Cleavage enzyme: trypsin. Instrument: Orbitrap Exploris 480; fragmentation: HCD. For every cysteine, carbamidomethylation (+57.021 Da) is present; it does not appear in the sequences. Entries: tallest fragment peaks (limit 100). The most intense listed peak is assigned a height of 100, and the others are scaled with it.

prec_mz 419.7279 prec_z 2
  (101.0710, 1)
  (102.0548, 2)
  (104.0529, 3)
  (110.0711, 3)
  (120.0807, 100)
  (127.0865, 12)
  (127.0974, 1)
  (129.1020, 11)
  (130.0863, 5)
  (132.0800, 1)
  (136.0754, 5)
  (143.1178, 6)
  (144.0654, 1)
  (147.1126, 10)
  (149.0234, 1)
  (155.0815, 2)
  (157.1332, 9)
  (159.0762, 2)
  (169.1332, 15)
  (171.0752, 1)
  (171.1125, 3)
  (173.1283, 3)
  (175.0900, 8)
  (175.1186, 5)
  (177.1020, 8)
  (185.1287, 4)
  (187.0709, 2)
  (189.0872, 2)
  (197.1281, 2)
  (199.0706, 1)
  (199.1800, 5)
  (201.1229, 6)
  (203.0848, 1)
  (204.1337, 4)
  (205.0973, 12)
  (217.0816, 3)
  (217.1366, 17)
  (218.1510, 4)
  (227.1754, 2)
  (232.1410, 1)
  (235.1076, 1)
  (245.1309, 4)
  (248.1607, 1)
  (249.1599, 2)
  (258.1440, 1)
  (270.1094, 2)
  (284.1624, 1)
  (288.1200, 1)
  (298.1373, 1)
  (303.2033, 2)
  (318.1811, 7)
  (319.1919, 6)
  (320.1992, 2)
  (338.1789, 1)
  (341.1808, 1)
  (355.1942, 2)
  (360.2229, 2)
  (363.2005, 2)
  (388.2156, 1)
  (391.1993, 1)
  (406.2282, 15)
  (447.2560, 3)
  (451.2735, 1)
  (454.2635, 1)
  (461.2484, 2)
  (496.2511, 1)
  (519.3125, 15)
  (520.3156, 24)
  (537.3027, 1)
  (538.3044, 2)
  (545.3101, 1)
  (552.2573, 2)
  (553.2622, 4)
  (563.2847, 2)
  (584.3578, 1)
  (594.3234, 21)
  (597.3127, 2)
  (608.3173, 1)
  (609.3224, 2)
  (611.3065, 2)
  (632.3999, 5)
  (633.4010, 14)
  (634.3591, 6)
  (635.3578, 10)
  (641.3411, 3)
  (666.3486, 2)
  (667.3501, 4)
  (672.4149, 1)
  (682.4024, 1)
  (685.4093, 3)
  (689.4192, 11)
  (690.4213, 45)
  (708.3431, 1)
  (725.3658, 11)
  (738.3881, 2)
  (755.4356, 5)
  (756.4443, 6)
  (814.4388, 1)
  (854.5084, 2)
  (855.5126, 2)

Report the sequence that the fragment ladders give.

Precursor: m/z 419.7279; charge: 2+; neutral mass: 837.441 Da.

Reading the y ions from the C-terminus, with water plus a proton (19.018) as the start:
y1 147.1126: +128.0948 = K
y2 204.1337: +57.0211 = G
y3 303.2033: +99.0696 = V
y4 360.2229: +57.0196 = G
y5 447.2560: +87.0331 = S
y6 594.3234: +147.0674 = F
y7 725.3658: +131.0424 = M
Subtracting the last y ion from MH+: 113.08 = L/I

The spectrum is assigned to IMFSGVGK, calculated mass 837.442 Da. Note that the steps do not separate L from I.

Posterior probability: 0.99
Assigned peaks:
* 147.11 = y1
* 204.13 = y2
* 303.20 = y3
* 360.22 = y4
* 447.26 = y5
* 594.32 = y6
* 725.37 = y7
* 245.13 = b2
* 129.10 = y1-H2O
* 130.09 = y1-NH3
* 708.34 = y7-NH3
* 217.14 = a2
* 391.20 = int FSGV
* 104.05 = immonium M
* 120.08 = immonium F
Apparently also in the isolation window: FGIISTAK/2 at m/z 418.75, with b2 205.10, y2 218.15, b3 318.18, y4 406.23, y5 519.31, y6 632.40, y7 689.42